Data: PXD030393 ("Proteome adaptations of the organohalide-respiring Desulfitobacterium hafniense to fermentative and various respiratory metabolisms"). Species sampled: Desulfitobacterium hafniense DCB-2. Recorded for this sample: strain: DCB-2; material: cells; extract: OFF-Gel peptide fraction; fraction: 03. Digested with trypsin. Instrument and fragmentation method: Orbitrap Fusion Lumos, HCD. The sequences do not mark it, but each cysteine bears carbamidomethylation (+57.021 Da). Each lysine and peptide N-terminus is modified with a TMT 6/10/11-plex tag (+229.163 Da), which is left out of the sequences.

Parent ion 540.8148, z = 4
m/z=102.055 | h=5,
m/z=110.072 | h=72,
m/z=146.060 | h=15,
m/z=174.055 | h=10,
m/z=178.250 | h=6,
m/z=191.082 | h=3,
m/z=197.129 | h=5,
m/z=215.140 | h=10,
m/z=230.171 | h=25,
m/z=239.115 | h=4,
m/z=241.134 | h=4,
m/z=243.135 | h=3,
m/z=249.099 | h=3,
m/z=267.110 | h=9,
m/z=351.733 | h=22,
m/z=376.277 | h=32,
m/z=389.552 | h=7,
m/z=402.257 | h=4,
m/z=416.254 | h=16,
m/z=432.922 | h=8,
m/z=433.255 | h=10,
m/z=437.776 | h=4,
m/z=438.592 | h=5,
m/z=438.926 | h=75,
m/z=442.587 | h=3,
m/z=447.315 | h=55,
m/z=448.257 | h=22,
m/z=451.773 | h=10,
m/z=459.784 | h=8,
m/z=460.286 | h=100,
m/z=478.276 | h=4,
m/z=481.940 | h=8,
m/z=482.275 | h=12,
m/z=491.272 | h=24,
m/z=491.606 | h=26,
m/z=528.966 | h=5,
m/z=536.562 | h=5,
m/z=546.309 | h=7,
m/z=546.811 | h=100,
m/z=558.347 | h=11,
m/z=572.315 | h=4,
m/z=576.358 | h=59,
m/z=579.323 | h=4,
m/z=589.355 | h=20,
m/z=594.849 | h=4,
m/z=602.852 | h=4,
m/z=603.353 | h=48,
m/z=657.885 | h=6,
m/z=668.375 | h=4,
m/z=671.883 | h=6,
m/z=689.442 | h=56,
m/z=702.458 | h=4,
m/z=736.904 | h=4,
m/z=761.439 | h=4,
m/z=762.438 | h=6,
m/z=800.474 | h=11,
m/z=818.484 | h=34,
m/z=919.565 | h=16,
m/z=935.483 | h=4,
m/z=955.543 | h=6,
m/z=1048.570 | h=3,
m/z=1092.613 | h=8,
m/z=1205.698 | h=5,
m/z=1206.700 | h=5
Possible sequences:
1) KDEAW[Trp->Kynurenin]LHELEAK [high]
Modified residues: oxidation to kynurenine on W5 | Error: +4.9 ppm | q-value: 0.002 | Species: Desulfitobacterium hafniense | Observed mass: 2159.230 Da
Peak assignments:
| m/z | ion |
|---|---|
| 546.811 | b5 2+ |
| 110.072 | imm H |
| 576.358 | y3 |
| 689.442 | y4 |
| 447.315 | y2 |
| 603.353 | b6 2+ |
| 818.484 | y5 |
| 376.277 | y1 |
| 491.606 | b8 3+ iso1 |
| 230.171 | tag ion |
| 491.272 | b8 3+ |
| 448.257 | b7 3+ |
| 351.733 | b2 2+ |
| 416.254 | b3 2+ |
| 800.474 | y5-H2O |
| 558.347 | y3-H2O |
| 451.773 | b4 2+ |
| 215.140 | int EL-CO |
| 267.110 | int HE |
| 1092.613 | b5 |
| 671.883 | b7 2+ |
| 955.543 | y6 |
| 536.562 | prec-NH3 4+ |
| 1206.700 | b6 iso1 |
| 1205.698 | b6 |
| 528.966 | b9 3+ |
| 102.055 | imm E |
| 478.276 | y6 2+ |
| 239.115 | int HE-CO |
| 702.458 | b2 |
| 249.099 | int HE-H2O |
| 243.135 | int EL |